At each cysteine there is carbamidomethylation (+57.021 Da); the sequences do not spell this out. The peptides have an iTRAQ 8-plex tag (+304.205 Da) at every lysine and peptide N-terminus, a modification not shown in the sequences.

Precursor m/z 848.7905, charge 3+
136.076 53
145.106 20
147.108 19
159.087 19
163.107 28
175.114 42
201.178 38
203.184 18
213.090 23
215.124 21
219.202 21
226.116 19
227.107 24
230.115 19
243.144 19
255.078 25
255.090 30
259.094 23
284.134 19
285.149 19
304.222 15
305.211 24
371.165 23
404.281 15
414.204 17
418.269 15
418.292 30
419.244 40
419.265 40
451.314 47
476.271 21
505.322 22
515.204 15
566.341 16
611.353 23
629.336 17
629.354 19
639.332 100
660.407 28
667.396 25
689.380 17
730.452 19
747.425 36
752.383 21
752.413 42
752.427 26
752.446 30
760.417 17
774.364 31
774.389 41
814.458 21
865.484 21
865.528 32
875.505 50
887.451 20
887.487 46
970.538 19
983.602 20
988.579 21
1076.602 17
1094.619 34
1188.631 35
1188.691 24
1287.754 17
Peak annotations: {"y6": 660.41, "y7 +S": 747.43, "y8 +Q": 875.51, "y9 +L": 988.58, "b2 +GN": 476.27, "b3 +Y": 639.33, "b4 +L": 752.43, "b7 +LTQ": 1094.62, "b7-H2O": 1076.60, "a3": 611.35, "imm(Y)": 136.08, "tag ion": 305.21}
Potential peptides: {"GNYLLTQYVAELQSSVVTVR": 0.90}
Modifications: only the fixed ones
Chemical formula: C107[13C]7H186N29[15N]O35
Calculated mass: 2543.3902 Da
Mass error: -15.9 ppm
Intensity explained: 25%
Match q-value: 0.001
Protein match: DUF5110 domain-containing protein (Ahy_Scaffold1g107315, A0A444WVB5)
Residues: 700-719
Measured neutral mass: 2543.350 Da

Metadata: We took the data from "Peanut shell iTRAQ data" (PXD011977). The origin of the sample is Arachis hypogaea. Recorded for this sample: run type: fraction series; material: shell; extract: high-pH reversed-phase peptide fraction; itraq channels: mixed treatment conditions. Protein cleavage by trypsin. Instrument of acquisition: TripleTOF 5600.